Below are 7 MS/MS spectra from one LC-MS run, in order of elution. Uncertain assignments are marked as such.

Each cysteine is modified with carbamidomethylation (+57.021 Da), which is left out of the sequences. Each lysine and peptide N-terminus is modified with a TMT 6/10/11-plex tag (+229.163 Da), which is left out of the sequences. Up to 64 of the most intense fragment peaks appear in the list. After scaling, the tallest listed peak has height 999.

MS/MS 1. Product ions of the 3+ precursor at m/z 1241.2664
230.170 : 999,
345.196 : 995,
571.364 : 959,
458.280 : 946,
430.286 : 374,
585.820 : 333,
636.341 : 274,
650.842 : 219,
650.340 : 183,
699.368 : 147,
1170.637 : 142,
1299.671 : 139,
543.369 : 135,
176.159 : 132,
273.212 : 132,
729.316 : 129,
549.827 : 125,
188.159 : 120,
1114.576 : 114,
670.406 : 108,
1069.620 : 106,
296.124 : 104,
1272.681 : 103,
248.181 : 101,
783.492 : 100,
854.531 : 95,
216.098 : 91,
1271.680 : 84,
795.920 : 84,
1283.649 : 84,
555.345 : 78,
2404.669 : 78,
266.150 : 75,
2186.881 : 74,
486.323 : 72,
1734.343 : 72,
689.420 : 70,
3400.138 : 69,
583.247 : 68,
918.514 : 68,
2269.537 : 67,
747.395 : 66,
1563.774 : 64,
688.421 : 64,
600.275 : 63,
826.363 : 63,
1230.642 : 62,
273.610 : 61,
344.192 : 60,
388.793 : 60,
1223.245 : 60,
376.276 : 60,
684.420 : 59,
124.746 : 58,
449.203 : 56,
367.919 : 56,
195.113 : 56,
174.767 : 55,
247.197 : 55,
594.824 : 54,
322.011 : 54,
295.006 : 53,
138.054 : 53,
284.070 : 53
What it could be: {"DLLPSGSRDEPPPASQSTSQDCSQALKQS[+79.9663]P": "fairly high, 85%"}
Theoretical neutral mass: 3720.7708 Da
Error: +1.8 ppm
Bond coverage: 7 of 29
Residues whose order the peaks leave open: P4-D9, A14-P30
Marked peaks: 195.113 internal-PP | 216.098 internal-SQ | 230.170 whole tag | 266.150 internal-PPA | 345.196 b(1) | 430.286 a(2) | 458.280 b(2) | 486.323 internal-KQ | 543.369 a(3) | 571.364 b(3) | 585.820 b(9)²⁺ | 600.275 internal-PSGSRD | 650.340 b(10)²⁺ | 650.842 b(10)²⁺ isotope | 670.406 y(4)-H3PO4 | 747.395 b(12)²⁺ | 783.492 y(5)-H3PO4 | 795.920 b(13)²⁺ | 854.531 y(6)-H3PO4 | 1069.620 y(8)-H3PO4 | 1170.637 b(9) | 1271.680 a(10) | 1272.681 a(10) isotope | 1299.671 b(10)

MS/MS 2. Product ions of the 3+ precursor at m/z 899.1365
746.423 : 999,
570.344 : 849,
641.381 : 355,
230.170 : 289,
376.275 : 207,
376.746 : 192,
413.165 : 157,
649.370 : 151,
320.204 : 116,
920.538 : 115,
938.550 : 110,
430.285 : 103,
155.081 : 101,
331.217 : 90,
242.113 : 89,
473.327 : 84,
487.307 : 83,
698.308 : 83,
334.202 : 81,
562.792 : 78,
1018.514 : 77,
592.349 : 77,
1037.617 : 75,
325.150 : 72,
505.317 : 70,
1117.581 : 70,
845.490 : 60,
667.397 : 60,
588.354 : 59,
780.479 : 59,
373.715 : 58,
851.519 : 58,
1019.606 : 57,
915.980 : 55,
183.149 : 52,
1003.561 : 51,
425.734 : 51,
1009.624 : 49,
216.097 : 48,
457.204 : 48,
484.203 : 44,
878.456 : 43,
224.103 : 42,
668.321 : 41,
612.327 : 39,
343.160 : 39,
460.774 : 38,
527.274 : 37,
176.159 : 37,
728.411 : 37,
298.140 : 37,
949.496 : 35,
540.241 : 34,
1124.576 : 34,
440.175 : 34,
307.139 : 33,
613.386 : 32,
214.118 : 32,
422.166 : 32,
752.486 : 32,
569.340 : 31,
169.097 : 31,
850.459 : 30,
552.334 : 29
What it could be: {"TVGT[+79.9663]PIASVPGSTNTGTVPGSEK": "high, 99%"}
Theoretical neutral mass: 2694.3883 Da
Error: -0.2 ppm
Bond coverage: 13 of 22
Residues whose order the peaks leave open: P5-I6, S8-T15, G16-T17
Marked peaks: 155.081 internal-PG | 216.097 internal-TN | 224.103 internal-PGS-H2O | 230.170 whole tag | 242.113 internal-PGS | 331.217 b(1) | 343.160 internal-PGST | 373.715 y(5)²⁺ | 376.275 y(1) | 430.285 b(2) | 457.204 internal-PGSTN | 487.307 b(3) | 505.317 y(2) | 570.344 b(4)-H3PO4 | 592.349 y(3) | 649.370 y(4) | 667.397 b(5)-H3PO4 | 668.321 b(4) | 728.411 y(5)-H2O | 746.423 y(5) | 780.479 b(6)-H3PO4 | 845.490 y(6) | 850.459 a(6) | 851.519 b(7)-H3PO4 | 878.456 b(6) | 938.550 b(8)-H3PO4 | 949.496 b(7) | 1003.561 y(8) | 1018.514 b(8)-H2O | 1037.617 b(9)-H3PO4 | 1117.581 b(9)-H2O

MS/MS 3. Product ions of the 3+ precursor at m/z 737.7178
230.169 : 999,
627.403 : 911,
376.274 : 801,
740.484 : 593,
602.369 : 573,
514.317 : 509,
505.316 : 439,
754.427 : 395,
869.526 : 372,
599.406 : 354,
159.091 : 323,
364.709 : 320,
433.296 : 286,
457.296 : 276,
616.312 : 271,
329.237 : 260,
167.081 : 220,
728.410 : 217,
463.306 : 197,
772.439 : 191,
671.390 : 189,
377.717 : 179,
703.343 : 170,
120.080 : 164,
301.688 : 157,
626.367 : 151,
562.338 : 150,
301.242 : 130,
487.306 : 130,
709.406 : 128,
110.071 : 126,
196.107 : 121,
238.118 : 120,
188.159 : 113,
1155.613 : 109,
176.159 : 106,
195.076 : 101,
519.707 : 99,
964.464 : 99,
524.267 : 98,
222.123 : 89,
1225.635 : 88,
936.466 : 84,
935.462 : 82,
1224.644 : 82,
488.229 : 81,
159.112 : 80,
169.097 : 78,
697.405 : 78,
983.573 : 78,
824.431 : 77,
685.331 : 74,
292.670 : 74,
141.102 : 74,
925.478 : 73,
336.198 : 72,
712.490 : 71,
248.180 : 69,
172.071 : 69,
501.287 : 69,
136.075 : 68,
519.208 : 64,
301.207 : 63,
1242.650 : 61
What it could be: {"VQGLLENGDSVTS[+79.9663]PEK": "high, 98%"}
Theoretical neutral mass: 2210.1237 Da
Error: +3.5 ppm
Bond coverage: 12 of 15
Residues whose order the peaks leave open: G8-D9, V11-S13
Marked peaks: 172.071 internal-NG | 230.169 whole tag | 301.242 a(1) | 301.688 y(3)²⁺ | 329.237 b(1) | 336.198 y(4)-H3PO4²⁺ | 376.274 y(1) | 457.296 b(2) | 487.306 y(2)-H2O | 505.316 y(2) | 514.317 b(3) | 599.406 a(4) | 602.369 y(3) | 627.403 b(4) | 671.390 y(4)-H3PO4 | 712.490 a(5) | 740.484 b(5) | 772.439 y(5)-H3PO4 | 869.526 b(6) | 983.573 b(7) | 1155.613 b(9) | 1224.644 b(10)-H2O | 1242.650 b(10)

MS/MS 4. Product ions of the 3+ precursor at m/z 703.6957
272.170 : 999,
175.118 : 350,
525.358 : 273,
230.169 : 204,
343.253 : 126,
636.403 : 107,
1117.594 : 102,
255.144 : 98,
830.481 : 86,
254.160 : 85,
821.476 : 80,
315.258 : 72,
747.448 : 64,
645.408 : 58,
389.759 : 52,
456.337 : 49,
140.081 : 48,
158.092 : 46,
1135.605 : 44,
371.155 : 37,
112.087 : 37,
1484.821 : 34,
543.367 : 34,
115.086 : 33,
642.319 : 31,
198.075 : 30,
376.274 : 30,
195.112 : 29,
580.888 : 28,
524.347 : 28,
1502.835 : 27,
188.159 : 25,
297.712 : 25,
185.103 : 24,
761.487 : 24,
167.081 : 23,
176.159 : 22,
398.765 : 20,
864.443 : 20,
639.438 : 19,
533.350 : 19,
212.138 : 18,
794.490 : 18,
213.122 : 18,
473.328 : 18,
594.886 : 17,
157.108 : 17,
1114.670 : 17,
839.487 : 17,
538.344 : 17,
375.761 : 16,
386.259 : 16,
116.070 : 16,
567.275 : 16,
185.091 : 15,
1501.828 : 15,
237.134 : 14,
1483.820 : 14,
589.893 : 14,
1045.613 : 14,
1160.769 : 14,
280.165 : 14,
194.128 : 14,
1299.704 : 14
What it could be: {"LLS[+79.9663]PRPSLLT[+79.9663]PTGDPR": "medium, 70%", "LLS[+79.9663]PRPSLLTPT[+79.9663]GDPR": "very low, 25%"}
The fragments leave the site open.
Marked peaks for the first candidate: 112.087 Imm-R-NH3 | 157.108 y(1)-H2O | 158.092 y(1)-NH3 | 167.081 internal-PS-H2O | 175.118 y(1) | 185.091 internal-PS | 230.169 whole tag | 254.160 y(2)-H2O | 255.144 y(2)-NH3 | 272.170 y(2) | 315.258 a(1) | 343.253 b(1) | 371.155 internal-PTGD | 389.759 b(5)-H3PO4²⁺ | 456.337 b(2) | 525.358 b(3)-H3PO4 | 538.344 b(8)-H3PO4²⁺ | 594.886 b(9)-H3PO4²⁺ | 642.319 y(6) | 1135.605 y(11)-H3PO4

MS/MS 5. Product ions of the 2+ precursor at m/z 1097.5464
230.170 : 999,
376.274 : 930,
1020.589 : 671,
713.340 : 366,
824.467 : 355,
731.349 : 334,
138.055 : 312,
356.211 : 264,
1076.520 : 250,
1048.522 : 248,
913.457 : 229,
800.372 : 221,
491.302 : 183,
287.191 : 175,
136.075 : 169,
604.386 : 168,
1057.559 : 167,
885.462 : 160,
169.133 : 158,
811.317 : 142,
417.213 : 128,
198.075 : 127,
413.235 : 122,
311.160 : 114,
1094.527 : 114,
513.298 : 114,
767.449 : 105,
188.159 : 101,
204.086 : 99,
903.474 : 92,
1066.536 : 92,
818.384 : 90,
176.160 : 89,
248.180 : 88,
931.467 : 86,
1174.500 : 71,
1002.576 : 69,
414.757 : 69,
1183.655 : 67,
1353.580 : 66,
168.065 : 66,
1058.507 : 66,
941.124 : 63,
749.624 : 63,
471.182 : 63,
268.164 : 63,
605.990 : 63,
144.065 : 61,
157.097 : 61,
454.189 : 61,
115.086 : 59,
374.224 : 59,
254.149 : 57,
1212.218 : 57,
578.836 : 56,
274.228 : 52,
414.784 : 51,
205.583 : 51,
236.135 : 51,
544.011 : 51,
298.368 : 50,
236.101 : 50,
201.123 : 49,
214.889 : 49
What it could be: {"GS[+79.9663]GQGDSLYPVGYLDK": "high, 99%"}
Theoretical neutral mass: 2193.0761 Da
Error: +1.0 ppm
Bond coverage: 10 of 15
Residues whose order the peaks leave open: G3-D6, S7-L8, P10-V11
Marked peaks: 136.075 Imm-Y | 157.097 internal-VG | 201.123 internal-SL | 230.170 whole tag | 254.149 internal-PVG | 287.191 b(1) | 356.211 b(2)-H3PO4 | 376.274 y(1) | 413.235 b(3)-H3PO4 | 417.213 internal-YPVG | 454.189 b(2) | 491.302 y(2) | 604.386 y(3) | 713.340 b(6)-H3PO4 | 767.449 y(4) | 800.372 b(7)-H3PO4 | 811.317 b(6) | 824.467 y(5) | 913.457 b(8)-H3PO4 | 1002.576 y(7)-H2O | 1020.589 y(7) | 1076.520 b(9)-H3PO4 | 1174.500 b(9) | 1183.655 y(8) | 1353.580 b(11)-NH3

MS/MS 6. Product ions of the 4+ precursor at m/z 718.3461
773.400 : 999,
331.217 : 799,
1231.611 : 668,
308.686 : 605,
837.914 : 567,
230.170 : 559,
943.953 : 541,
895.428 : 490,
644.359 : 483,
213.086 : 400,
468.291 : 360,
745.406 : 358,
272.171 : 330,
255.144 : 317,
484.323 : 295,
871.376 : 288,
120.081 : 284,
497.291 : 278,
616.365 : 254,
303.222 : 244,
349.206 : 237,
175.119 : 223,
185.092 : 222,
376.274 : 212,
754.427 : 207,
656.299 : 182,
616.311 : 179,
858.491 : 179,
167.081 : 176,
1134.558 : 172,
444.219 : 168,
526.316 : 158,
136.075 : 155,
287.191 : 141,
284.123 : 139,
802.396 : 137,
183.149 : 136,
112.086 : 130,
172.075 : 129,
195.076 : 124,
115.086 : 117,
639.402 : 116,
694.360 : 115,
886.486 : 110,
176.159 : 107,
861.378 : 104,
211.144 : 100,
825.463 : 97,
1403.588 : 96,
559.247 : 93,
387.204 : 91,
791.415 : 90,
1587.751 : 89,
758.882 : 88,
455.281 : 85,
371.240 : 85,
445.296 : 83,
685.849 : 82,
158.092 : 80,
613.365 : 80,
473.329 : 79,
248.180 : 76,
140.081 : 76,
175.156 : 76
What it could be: {"TPS[+79.9663]FELPDASERPPTYCELVPR": "high, 98%"}
Theoretical neutral mass: 2869.3561 Da
Error: -0.3 ppm
Bond coverage: 16 of 21
Residues whose order the peaks leave open: P2-E5, P14-Y16
Marked peaks: 112.086 Imm-R-NH3 | 120.081 Imm-F | 136.075 Imm-Y | 158.092 y(1)-NH3 | 175.119 y(1) | 183.149 internal-LP-CO | 185.092 internal-PD-CO | 211.144 internal-LP | 213.086 internal-PD | 230.170 whole tag | 255.144 y(2)-NH3 | 272.171 y(2) | 284.123 internal-PDA | 303.222 a(1) | 331.217 b(1) | 371.240 y(3) | 387.204 y(6)²⁺ | 444.219 internal-ASER | 484.323 y(4) | 497.291 b(3)-H3PO4 | 613.365 y(5) | 616.311 y(10)²⁺ | 644.359 b(4)-H3PO4 | 656.299 internal-PDASER | 685.849 y(11)-NH3²⁺ | 694.360 y(11)²⁺ | 758.882 y(12)²⁺ | 773.400 y(6) | 802.396 y(13)²⁺ | 837.914 y(14)²⁺ | 871.376 b(5) | 886.486 b(6)-H3PO4 | 895.428 y(15)²⁺ | 943.953 y(16)²⁺ | 1134.558 y(9) | 1231.611 y(10)

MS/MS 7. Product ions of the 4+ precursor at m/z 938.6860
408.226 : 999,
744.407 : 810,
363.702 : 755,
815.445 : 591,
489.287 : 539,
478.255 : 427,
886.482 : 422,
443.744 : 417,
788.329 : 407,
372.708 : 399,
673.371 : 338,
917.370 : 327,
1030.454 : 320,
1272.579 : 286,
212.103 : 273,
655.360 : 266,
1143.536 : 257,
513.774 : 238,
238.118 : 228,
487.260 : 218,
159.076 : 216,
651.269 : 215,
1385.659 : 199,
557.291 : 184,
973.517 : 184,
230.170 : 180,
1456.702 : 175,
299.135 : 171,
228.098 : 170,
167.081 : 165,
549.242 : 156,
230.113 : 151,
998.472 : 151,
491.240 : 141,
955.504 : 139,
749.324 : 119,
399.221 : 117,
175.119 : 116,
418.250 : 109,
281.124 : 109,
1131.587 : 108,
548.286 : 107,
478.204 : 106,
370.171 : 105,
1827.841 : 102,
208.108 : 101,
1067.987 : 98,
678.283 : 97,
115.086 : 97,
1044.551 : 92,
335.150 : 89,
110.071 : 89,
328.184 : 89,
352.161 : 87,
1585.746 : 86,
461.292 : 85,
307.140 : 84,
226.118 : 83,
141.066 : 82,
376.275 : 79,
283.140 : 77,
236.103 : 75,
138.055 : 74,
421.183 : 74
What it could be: {"STAPSAAASASASAAASS[+79.9663]PAGGGAEALELLEHCGVCR": "low, 55%", "STAPSAAASASAS[+79.9663]AAASSPAGGGAEALELLEHCGVCR": "very low, 20%", "STAPSAAASAS[+79.9663]ASAAASSPAGGGAEALELLEHCGVCR": "very low, 15%", "STAPSAAASASASAAAS[+79.9663]SPAGGGAEALELLEHCGVCR": "very low, 10%"}
The fragments leave the site open.
Marked peaks for the first candidate: 110.071 Imm-H | 141.066 internal-SA-H2O | 159.076 internal-SA | 175.119 y(1) | 212.103 internal-SAA-H2O | 226.118 internal-PAG | 230.113 internal-SAA | 230.170 whole tag | 283.140 internal-PAGG | 335.150 y(2) | 418.250 b(2) | 461.292 a(3) | 489.287 b(3) | 491.240 y(4) | 651.269 y(5) | 655.360 b(5)-H2O | 673.371 b(5) | 744.407 b(6) | 788.329 y(6) | 815.445 b(7) | 886.482 b(8) | 917.370 y(7) | 955.504 b(9)-H2O | 973.517 b(9) | 998.472 y(19)²⁺ | 1030.454 y(8) | 1044.551 b(10) | 1131.587 b(11) | 1143.536 y(9) | 1272.579 y(10) | 1385.659 y(11) | 1456.702 y(12) | 1585.746 y(13) | 1827.841 y(17)

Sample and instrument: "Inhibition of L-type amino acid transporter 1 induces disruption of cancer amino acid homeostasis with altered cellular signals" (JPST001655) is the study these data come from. Origin (species): Homo sapiens. Sample details: material: biliary tract cancer cells; strain: KKU-213; time: 30 min; extract: Fe(III)-IMAC phosphopeptide enrichment. enzyme=trypsin. Measured on Q Exactive.